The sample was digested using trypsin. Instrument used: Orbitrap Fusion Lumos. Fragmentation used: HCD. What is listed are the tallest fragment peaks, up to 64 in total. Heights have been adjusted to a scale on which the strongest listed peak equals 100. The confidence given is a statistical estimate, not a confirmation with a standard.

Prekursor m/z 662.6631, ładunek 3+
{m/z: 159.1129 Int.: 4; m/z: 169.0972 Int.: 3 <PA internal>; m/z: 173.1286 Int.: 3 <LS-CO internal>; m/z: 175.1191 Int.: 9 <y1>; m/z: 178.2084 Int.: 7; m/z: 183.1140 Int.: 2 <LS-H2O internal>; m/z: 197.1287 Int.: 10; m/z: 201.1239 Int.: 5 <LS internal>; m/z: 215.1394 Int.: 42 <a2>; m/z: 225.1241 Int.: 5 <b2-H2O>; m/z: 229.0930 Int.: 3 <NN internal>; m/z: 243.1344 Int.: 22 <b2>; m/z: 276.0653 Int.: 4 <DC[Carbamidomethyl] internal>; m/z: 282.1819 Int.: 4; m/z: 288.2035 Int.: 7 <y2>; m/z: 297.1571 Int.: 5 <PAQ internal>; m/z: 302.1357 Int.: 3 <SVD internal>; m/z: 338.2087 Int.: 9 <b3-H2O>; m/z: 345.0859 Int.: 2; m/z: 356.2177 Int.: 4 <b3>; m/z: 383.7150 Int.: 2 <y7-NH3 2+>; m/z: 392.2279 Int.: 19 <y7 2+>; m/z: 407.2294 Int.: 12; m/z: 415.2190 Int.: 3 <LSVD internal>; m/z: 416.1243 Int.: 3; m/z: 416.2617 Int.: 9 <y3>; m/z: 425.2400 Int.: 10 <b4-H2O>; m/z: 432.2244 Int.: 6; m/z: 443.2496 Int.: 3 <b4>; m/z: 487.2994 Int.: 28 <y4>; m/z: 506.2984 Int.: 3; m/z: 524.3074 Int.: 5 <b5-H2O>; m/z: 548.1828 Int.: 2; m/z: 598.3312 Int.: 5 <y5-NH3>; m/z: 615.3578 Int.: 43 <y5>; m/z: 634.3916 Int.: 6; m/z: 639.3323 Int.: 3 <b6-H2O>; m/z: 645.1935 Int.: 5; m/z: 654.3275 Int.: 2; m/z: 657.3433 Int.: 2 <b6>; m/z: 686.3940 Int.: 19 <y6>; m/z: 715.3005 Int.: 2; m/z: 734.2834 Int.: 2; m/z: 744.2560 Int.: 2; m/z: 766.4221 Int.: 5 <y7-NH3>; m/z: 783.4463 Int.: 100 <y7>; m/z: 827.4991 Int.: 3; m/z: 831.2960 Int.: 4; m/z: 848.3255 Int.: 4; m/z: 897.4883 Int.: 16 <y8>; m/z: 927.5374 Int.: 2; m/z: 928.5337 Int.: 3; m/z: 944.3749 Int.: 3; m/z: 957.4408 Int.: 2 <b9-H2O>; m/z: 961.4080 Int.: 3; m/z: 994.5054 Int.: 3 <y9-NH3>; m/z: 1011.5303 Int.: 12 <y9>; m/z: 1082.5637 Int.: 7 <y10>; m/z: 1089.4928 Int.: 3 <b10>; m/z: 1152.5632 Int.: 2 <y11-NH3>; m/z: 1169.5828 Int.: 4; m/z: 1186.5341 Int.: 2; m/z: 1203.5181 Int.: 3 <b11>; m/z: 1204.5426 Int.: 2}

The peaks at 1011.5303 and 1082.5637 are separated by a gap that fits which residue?
Here the gap is 71.0334, a match for alanine (A) with its residue mass of 71.0371.

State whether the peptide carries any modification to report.
Yes. Reportable: carbamidomethylation on C7.

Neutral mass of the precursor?
1984.967 Da, i.e. (m/z − 1.00728) × 3.

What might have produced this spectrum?
EILSVDC[Carbamidomethyl]SANNPAQAQLR
Probability correct: 99%
Alternatives: none

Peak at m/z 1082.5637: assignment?
What appears at m/z 1082.5637 is y10, namely the last 10 residues (ANNPAQAQLR), charge 1+.

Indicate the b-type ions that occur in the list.
b2, b3, b4, b6, b10 and b11.

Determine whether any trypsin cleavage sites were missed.
None present.

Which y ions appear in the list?
y1, y2, y3, y4, y5, y6, y7, y8, y9 and y10.